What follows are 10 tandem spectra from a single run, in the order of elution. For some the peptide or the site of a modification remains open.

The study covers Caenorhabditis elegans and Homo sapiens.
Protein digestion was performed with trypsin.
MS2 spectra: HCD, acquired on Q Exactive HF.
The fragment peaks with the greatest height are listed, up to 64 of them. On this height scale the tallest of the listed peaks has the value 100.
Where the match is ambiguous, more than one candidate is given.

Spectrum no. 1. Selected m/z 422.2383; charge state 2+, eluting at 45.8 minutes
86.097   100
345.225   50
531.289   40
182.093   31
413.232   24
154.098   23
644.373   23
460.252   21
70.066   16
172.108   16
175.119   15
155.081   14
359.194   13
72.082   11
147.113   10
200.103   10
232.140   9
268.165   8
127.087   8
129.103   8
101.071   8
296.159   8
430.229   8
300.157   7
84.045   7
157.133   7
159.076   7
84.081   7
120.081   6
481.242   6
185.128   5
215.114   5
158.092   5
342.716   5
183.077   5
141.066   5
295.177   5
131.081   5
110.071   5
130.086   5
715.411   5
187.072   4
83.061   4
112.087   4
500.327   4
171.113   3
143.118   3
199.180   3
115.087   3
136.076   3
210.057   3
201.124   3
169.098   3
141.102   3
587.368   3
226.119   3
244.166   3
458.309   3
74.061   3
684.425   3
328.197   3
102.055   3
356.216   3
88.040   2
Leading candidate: QAIADIGR
Posterior probability: 0.99
Mass error: +1.2 ppm
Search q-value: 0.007
Stretches of unproven order: none
Annotation:
86.097   100 imm(L/I)
345.225   50 y3
531.289   40 y5
182.093   31 b2-H2O
413.232   24 precursor-H2O 2+
154.098   23 none
644.373   23 y6
460.252   21 y4
70.066   16 none
172.108   16 a2
175.119   15 y1
155.081   14 none
359.194   13 none
72.082   11 none
147.113   10 none
200.103   10 b2
232.140   9 y2
268.165   8 none
127.087   8 none
129.103   8 none
101.071   8 a1
296.159   8 b3-NH3
430.229   8 none
300.157   7 int. IAD
84.045   7 imm(Q-NH3)
157.133   7 int. AI-CO
159.076   7 int. AD-CO
84.081   7 none
120.081   6 none
481.242   6 b5-H2O
185.128   5 int. AI
215.114   5 y2-NH3
158.092   5 y1-NH3
342.716   5 none
183.077   5 b2-NH3
141.066   5 none
295.177   5 b3-H2O
131.081   5 none
110.071   5 none
130.086   5 none
715.411   5 y7
187.072   4 int. AD
83.061   4 none
112.087   4 imm(R-NH3)
500.327   4 none
171.113   3 int. IG
143.118   3 int. IG-CO
199.180   3 none
115.087   3 none
136.076   3 none
210.057   3 none
201.124   3 none
169.098   3 none
141.102   3 none
587.368   3 none
226.119   3 none
244.166   3 none
458.309   3 none
74.061   3 none
684.425   3 none
328.197   3 y3-NH3
102.055   3 none
356.216   3 none
88.040   2 imm(D)

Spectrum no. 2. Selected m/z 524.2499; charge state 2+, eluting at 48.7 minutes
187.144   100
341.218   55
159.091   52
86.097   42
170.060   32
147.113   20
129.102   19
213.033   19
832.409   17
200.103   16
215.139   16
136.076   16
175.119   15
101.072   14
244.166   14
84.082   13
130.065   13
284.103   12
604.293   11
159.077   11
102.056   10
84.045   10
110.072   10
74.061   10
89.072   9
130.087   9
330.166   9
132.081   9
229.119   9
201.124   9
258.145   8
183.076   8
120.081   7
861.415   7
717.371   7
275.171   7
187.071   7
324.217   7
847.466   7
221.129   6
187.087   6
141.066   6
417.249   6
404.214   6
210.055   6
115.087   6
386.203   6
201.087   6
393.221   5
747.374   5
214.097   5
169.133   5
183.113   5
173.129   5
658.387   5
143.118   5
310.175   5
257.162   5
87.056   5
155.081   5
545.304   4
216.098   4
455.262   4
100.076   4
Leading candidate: WNEYNPPK
Posterior probability: 0.95
Mass error: +3.0 ppm
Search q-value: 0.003
Stretches of unproven order: E3-Y4
Annotation:
187.144   100 none
341.218   55 y3
159.091   52 imm(W)
86.097   42 none
170.060   32 none
147.113   20 y1
129.102   19 y1-H2O
213.033   19 none
832.409   17 none
200.103   16 none
215.139   16 none
136.076   16 imm(Y)
175.119   15 none
101.072   14 none
244.166   14 y2
84.082   13 imm(K-NH3)
130.065   13 none
284.103   12 b2-NH3
604.293   11 none
159.077   11 none
102.056   10 imm(E)
84.045   10 imm(E-H2O)
110.072   10 none
74.061   10 none
89.072   9 none
130.087   9 y1-NH3
330.166   9 none
132.081   9 none
229.119   9 none
201.124   9 none
258.145   8 none
183.076   8 none
120.081   7 none
861.415   7 y7
717.371   7 none
275.171   7 none
187.071   7 none
324.217   7 none
847.466   7 none
221.129   6 none
187.087   6 none
141.066   6 none
417.249   6 none
404.214   6 none
210.055   6 none
115.087   6 none
386.203   6 none
201.087   6 none
393.221   5 none
747.374   5 y6
214.097   5 none
169.133   5 none
183.113   5 none
173.129   5 none
658.387   5 none
143.118   5 none
310.175   5 none
257.162   5 none
87.056   5 imm(N)
155.081   5 none
545.304   4 none
216.098   4 none
455.262   4 y4
100.076   4 none
Apparently also in the isolation window: TLDLAEEQK, 2+, precursor 523.77. Ions: 215.139 b2, 275.171 y2, 330.166 b3, 404.214 y3, 604.293 y5, 832.409 y7

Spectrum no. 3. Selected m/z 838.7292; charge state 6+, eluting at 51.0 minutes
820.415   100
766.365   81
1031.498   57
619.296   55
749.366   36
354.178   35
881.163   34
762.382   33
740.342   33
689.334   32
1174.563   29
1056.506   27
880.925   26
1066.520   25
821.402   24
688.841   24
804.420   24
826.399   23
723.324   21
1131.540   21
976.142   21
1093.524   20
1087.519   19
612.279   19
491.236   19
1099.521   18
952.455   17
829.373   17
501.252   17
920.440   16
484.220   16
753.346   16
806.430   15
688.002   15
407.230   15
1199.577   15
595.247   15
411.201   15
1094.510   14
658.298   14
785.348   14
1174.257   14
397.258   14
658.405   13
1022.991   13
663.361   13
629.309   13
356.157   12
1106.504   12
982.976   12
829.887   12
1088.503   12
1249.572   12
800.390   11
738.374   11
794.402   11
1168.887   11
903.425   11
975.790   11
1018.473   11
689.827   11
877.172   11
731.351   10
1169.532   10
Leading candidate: unidentified

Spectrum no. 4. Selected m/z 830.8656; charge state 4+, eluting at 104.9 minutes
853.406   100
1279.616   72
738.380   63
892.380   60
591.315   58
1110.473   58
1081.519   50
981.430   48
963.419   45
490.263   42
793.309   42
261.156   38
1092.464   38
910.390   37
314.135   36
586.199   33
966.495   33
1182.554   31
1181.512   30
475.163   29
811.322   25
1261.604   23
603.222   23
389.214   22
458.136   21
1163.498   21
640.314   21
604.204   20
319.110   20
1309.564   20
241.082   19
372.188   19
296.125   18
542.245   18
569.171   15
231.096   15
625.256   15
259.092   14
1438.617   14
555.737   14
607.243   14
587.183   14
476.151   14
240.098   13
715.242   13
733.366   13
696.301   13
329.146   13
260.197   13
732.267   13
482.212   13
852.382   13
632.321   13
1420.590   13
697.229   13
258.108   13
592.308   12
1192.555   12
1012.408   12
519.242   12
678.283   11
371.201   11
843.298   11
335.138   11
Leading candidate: no confident match

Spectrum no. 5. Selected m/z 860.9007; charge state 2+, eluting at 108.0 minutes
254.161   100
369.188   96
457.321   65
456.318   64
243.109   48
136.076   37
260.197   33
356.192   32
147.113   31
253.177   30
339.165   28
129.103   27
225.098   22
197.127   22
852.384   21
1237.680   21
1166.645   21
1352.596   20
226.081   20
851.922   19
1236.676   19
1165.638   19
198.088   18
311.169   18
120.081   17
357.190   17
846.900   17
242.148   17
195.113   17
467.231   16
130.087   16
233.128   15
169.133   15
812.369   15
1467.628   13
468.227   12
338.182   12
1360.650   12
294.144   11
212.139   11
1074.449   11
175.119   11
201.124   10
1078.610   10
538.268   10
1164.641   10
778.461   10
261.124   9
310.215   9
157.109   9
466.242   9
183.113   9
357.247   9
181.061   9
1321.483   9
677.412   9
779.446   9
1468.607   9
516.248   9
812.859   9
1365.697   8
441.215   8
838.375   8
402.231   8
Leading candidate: LSAFEVDEDDENPIK
Posterior probability: 0.75
Annotation:
254.161   100 none
369.188   96 none
457.321   65 none
456.318   64 none
243.109   48 none
136.076   37 none
260.197   33 y2
356.192   32 none
147.113   31 y1
253.177   30 none
339.165   28 none
129.103   27 y1-H2O
225.098   22 none
197.127   22 none
852.384   21 precursor-NH3 2+
1237.680   21 none
1166.645   21 none
1352.596   20 none
226.081   20 none
851.922   19 none
1236.676   19 none
1165.638   19 none
198.088   18 none
311.169   18 none
120.081   17 imm(F)
357.190   17 none
846.900   17 none
242.148   17 none
195.113   17 none
467.231   16 none
130.087   16 y1-NH3
233.128   15 none
169.133   15 none
812.369   15 none
1467.628   13 none
468.227   12 none
338.182   12 none
1360.650   12 none
294.144   11 none
212.139   11 none
1074.449   11 y9
175.119   11 none
201.124   10 b2
1078.610   10 none
538.268   10 none
1164.641   10 none
778.461   10 none
261.124   9 none
310.215   9 none
157.109   9 none
466.242   9 none
183.113   9 b2-H2O
357.247   9 y3
181.061   9 none
1321.483   9 none
677.412   9 none
779.446   9 none
1468.607   9 none
516.248   9 none
812.859   9 none
1365.697   8 none
441.215   8 none
838.375   8 none
402.231   8 none

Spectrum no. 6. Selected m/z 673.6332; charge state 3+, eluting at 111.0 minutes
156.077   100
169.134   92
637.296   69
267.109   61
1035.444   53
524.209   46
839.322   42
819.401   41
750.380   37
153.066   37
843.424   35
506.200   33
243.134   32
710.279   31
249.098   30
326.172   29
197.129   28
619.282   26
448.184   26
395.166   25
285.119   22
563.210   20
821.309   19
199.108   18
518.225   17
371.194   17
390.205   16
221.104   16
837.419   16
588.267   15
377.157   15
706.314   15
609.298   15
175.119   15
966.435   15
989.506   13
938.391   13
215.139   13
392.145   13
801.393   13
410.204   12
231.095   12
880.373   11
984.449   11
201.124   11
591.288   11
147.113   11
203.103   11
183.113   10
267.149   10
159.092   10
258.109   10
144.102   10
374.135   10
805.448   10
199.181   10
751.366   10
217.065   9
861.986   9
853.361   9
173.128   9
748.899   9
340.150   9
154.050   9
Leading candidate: none found

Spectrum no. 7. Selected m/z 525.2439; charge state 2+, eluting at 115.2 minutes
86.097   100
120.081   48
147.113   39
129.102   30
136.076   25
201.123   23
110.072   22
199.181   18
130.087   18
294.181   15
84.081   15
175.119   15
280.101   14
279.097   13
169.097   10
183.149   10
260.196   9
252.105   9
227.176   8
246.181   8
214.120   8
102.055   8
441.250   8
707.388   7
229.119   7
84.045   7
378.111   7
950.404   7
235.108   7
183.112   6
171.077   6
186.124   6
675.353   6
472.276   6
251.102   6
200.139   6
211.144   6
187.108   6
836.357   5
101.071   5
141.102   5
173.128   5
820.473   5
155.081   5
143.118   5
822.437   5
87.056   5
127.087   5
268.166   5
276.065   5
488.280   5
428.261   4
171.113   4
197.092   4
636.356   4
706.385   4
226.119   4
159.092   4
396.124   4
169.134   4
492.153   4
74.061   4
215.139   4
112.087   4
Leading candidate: no confident match

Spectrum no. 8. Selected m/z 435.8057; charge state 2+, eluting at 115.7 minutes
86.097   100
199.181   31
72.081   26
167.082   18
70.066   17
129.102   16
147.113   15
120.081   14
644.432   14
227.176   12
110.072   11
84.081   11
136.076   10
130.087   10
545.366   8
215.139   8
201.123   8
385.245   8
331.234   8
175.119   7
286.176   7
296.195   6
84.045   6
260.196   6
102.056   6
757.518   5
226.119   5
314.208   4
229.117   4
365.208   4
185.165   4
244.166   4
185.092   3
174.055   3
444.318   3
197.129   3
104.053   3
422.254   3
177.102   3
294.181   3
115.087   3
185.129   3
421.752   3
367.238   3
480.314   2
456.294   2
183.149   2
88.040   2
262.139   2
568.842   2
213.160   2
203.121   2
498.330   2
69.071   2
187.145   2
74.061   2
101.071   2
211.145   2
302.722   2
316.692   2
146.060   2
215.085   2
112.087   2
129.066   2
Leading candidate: ILVTIALK
Posterior probability: 0.98
Mass error: +2.1 ppm
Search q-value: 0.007
Stretches of unproven order: none
Annotation:
86.097   100 imm(L/I)
199.181   31 a2
72.081   26 imm(V)
167.082   18 none
70.066   17 none
129.102   16 y1-H2O
147.113   15 y1
120.081   14 none
644.432   14 y6
227.176   12 b2
110.072   11 none
84.081   11 imm(K-NH3)
136.076   10 none
130.087   10 y1-NH3
545.366   8 y5
215.139   8 int. TI
201.123   8 int. VT
385.245   8 int. VTIA
331.234   8 y3
175.119   7 none
286.176   7 int. TIA
296.195   6 none
84.045   6 none
260.196   6 y2
102.056   6 none
757.518   5 y7
226.119   5 none
314.208   4 y3-NH3
229.117   4 none
365.208   4 none
185.165   4 int. LV-CO
244.166   4 none
185.092   3 none
174.055   3 none
444.318   3 y4
197.129   3 int. TI-H2O
104.053   3 none
422.254   3 none
177.102   3 none
294.181   3 none
115.087   3 none
185.129   3 int. IA
421.752   3 none
367.238   3 none
480.314   2 none
456.294   2 none
183.149   2 none
88.040   2 none
262.139   2 none
568.842   2 none
213.160   2 int. LV
203.121   2 none
498.330   2 none
69.071   2 none
187.145   2 int. TI-CO
74.061   2 imm(T)
101.071   2 none
211.145   2 none
302.722   2 none
316.692   2 none
146.060   2 none
215.085   2 none
112.087   2 none
129.066   2 none

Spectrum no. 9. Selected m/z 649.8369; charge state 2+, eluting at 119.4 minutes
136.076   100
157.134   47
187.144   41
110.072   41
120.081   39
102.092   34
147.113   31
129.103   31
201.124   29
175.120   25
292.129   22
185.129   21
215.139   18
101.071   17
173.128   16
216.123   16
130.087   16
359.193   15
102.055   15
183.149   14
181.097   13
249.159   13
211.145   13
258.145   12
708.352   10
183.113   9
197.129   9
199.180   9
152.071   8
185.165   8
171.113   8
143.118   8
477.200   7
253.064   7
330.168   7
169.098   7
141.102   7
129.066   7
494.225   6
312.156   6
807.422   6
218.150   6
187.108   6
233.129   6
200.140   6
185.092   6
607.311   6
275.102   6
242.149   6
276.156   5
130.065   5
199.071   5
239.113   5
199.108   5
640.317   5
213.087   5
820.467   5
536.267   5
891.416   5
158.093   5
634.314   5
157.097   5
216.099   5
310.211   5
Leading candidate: unassigned

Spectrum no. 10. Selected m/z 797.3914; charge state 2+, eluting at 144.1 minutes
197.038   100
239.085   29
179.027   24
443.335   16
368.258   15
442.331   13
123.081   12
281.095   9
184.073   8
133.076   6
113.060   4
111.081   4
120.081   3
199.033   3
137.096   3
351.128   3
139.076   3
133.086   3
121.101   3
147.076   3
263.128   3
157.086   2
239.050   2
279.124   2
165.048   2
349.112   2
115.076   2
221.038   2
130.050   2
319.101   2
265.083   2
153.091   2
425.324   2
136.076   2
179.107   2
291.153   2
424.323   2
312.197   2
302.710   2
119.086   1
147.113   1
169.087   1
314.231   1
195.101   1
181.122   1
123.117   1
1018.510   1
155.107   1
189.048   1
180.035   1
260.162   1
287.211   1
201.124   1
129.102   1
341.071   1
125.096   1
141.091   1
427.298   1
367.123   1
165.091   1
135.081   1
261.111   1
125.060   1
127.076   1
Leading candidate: not identified